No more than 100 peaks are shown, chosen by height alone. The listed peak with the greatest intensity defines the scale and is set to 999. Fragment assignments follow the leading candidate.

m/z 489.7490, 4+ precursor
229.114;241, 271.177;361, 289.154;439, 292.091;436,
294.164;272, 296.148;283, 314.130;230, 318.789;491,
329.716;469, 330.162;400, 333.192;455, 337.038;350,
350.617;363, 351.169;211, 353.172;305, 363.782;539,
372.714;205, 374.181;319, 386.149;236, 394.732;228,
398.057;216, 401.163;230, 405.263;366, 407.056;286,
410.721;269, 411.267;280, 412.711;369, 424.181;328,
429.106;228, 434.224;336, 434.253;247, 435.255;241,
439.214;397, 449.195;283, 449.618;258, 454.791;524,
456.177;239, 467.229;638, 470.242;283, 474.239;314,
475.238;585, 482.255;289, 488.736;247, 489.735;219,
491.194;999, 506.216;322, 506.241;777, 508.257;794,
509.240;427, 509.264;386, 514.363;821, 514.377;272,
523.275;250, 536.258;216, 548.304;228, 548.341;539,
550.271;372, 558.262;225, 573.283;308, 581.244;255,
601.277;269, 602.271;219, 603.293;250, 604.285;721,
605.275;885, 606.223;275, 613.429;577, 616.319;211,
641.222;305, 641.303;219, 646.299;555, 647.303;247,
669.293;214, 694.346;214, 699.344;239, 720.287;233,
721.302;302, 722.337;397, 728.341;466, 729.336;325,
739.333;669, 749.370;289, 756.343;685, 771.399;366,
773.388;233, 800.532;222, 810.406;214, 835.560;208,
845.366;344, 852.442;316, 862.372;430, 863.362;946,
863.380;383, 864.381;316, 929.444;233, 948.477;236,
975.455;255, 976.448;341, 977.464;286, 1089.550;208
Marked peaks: 333.192 y2; 374.181 b6++; 470.242 y3; 509.240 b4; 536.258 b9-NH3++; 601.277 y4; 646.299 b5; 647.303 b5 isotope; 771.399 y6; 845.366 b7-NH3; 862.372 b7; 863.380 b7 isotope; 864.381 b7 2nd isotope; 975.455 b8
Candidate: [-17.0265]-QFLHHTDIIPGIMHWK (0.90)
Formula: C93H134N24O21S | Error: -10.6 ppm | Share of listed intensity explained: 14% | Bonds covered: 9 of 15 | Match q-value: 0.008 | Observed mass: 1954.967 Da | Order not shown by the fragments: Q1-H4, I9-P10, G11-I12, W15-K16

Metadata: The proteins underwent trypsin digestion. Instrument: timsTOF Pro.